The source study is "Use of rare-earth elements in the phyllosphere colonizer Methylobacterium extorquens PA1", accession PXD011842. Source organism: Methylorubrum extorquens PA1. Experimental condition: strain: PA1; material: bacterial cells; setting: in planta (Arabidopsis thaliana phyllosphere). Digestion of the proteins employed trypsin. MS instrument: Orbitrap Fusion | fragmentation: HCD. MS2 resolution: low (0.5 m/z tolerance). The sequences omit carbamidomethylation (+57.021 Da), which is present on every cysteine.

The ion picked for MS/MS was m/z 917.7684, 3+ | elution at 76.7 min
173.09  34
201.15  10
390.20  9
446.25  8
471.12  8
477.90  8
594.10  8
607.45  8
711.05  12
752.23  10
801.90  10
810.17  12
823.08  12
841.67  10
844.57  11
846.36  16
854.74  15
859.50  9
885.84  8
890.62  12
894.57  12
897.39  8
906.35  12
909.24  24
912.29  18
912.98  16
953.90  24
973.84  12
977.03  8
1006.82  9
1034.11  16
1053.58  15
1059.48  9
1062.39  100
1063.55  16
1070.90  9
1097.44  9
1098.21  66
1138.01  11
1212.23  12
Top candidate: TVEDLAGCATDDLVGYTEGRGPEAVR
Probability correct: 0.90
Modifications: only the fixed ones; Monoisotopic mass: 2750.2817 Da; Matched intensity: 36%; Backbone bonds with an ion: 6 of 25; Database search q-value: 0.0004; Protein match: Transcription termination/antitermination protein NusA (nusA, A0A2N9AQV6); Taxon: Methylorubrum extorquens; Neutral mass: 2750.283 Da; Residues whose order the peaks leave open: T1-V2, E3-L5, A6-C8, A9-D11, L13-E18, G19-R26
Explained peaks: 1062.39 y20^2 or b20^2; 173.09 a2; 953.90 y18^2; 846.36 b8; 810.17 y15^2; 201.15 b2; 752.23 y14^2; 841.67 y8; 1097.44 y21^2